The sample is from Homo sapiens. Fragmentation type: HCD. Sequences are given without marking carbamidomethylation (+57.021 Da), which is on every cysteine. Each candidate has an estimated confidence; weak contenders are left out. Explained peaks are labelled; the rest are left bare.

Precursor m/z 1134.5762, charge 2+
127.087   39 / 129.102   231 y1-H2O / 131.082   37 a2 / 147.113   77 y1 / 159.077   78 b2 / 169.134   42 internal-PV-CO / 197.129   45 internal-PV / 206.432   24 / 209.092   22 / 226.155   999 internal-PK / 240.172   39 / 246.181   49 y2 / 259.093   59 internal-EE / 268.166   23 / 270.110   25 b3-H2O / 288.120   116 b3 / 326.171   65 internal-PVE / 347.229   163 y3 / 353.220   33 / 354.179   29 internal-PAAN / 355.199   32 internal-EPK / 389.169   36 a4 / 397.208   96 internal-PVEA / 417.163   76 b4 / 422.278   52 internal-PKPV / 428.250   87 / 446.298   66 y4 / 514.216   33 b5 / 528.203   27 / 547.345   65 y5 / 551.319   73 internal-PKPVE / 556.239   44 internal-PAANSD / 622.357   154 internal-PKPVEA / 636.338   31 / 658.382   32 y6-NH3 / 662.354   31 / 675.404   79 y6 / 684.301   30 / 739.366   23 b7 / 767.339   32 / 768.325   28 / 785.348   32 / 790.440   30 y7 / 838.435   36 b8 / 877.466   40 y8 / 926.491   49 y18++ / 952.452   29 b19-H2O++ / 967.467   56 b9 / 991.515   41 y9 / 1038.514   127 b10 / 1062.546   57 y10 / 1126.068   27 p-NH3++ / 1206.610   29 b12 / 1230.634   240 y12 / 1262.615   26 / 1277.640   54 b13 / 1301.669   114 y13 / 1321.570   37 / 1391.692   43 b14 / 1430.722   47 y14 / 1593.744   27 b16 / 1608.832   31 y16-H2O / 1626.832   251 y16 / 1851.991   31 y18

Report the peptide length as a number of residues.
Number of residues: 22.

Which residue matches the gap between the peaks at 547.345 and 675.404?
The two peaks differ by 128.059; this matches glutamine (Q), residue mass 128.059.

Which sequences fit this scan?
1. SAEEPKPVEAPAANSDQTVTVK (confidence 99%)

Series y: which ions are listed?
y1, y2, y3, y4, y5, y6, y7, y8, y9, y10, y12, y13, y14, y16 and y18.

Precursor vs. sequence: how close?
Expected m/z 1134.5713; deviation +4.3 ppm.

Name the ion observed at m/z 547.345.
m/z 547.345, ion y5, the last 5 residues (TVTVK), charge 1+.

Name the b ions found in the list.
b2, b3, b4, b5, b7, b8, b9, b10, b12, b13, b14 and b16.